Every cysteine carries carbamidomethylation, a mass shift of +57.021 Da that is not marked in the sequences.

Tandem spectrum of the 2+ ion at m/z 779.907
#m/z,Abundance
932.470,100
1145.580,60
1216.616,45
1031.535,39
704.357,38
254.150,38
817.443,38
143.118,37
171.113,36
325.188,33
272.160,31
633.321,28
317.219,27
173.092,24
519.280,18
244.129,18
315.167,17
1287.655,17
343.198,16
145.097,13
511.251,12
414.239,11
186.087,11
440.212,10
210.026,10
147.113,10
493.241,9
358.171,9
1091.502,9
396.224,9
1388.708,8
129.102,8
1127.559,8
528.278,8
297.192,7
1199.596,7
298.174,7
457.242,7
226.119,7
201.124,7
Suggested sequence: AVTAANVDLANSDGLK
Match probability: 0.99
Modifications: none
Formula: C65H111N19O25
Theoretical neutral mass: 1557.7999 Da
Matched intensity: 90%
Protein: Vacuolar protein sorting-associated protein 1 (SMACR_04485, A0A8S8ZX08)
Measured neutral mass: 1557.799 Da
Peak assignments:
- 129.102: y1-H2O
- 143.118: a2
- 145.097: int(TA-CO)
- 147.113: y1
- 171.113: b2
- 173.092: int(TA)
- 186.087: int(AN)
- 201.124: int(VT)
- 226.119: int(TAA-H2O)
- 244.129: int(TAA)
- 254.150: b3-H2O
- 272.160: b3
- 317.219: y3
- 325.188: b4-H2O
- 343.198: b4
- 358.171: int(TAAN)
- 396.224: b5-H2O
- 414.239: b5
- 511.251: b6-NH3
- 519.280: y5
- 528.278: b6
- 633.321: y6
- 704.357: y7
- 817.443: y8
- 932.470: y9
- 1031.535: y10
- 1145.580: y11
- 1199.596: y12-NH3
- 1216.616: y12
- 1287.655: y13
- 1388.708: y14

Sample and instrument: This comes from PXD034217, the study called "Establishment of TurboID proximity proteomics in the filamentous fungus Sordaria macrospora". The sample material stems from Sordaria macrospora. Conditions of this sample: material: mycelium; medium: Sordaria Westergaard's medium with 50 nM biotin and 40 mg/L arginine; time: 4 days growth; treatment: biotin boost 10 µM, 30 min; extract: biotin affinity purification (Strep-Tactin). Digestion protease: trypsin. Instrument used: Q Exactive HF. Processing: isotope clusters collapsed and converted to charge 1; other peaks left as measured.